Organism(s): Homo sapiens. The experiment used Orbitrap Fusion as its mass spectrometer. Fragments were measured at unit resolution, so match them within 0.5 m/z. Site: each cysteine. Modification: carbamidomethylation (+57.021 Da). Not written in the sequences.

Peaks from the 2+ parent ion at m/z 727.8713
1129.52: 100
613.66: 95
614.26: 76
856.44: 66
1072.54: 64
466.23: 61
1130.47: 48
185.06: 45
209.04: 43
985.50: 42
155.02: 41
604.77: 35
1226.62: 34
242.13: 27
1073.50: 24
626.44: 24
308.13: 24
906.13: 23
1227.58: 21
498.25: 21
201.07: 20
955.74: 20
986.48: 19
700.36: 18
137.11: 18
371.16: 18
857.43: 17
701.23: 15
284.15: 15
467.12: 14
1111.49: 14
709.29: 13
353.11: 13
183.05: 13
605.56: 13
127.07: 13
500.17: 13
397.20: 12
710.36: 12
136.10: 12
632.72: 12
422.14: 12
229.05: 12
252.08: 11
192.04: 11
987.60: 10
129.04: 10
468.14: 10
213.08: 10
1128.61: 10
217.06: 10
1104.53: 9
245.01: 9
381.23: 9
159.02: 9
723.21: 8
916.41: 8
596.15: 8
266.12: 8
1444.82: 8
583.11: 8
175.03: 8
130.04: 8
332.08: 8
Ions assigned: y1 at 185.06, y2 at 284.15, y3 at 397.20, y4 at 498.25, y5 at 626.44, y7 at 856.44, y8 at 985.50, y9 at 1072.54, y10 at 1129.52, y11 at 1226.62, y11++ at 613.66, b2 at 229.05, y2-H2O at 266.12, y11-H2O++ at 604.77, b3-H2O at 308.13, a2 at 201.07, y7 iso1 at 857.43, y8 iso1 at 986.48, y9 iso1 at 1073.50, y10 iso1 at 1130.47, y11 iso1 at 1227.58
Suggested sequence: LDPGSEETQTLVR(+10)
Confidence: 99%
Elemental formula: C54[13C]6H101N13[15N]4O24; Monoisotopic mass: 1453.7288 Da; Error: -0.5 ppm; Taxon: Homo sapiens; Observed mass: 1453.728 Da